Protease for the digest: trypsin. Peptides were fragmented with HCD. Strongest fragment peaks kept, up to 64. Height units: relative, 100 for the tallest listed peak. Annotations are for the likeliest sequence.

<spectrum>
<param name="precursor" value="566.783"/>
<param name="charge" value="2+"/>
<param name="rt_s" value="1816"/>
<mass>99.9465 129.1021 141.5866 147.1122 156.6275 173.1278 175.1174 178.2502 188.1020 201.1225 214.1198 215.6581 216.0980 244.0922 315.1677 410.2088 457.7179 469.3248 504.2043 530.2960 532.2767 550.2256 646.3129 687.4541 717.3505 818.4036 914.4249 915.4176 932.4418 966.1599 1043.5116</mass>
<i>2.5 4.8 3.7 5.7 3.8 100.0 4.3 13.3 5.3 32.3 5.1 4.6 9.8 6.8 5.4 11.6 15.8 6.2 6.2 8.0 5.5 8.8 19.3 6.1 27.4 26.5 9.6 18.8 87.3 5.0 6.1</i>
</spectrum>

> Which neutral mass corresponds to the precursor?
Evaluating 2 × (m/z − 1.00728) gives 1131.551 Da.

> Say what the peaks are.
173.1278 (a2), 932.4418 (y8), 201.1225 (b2), 717.3505 (y6), 818.4036 (y7), 646.3129 (y5), 915.4176 (y8-NH3), 457.7179 (y8-H2O++), 216.0980 (internal NT), 914.4249 (y8-H2O), 147.1122 (y1), 532.2767 (y4), 315.1677 (b3), 188.1020 (internal NT-CO), 214.1198 (internal VN), 129.1021 (y1-H2O)

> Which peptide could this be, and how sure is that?
TVNTANQQEK (confidence 99%)

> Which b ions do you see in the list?
b2 and b3.

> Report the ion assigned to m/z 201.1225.
m/z 201.1225 = b2; the first 2 residues (TV), charge 1+.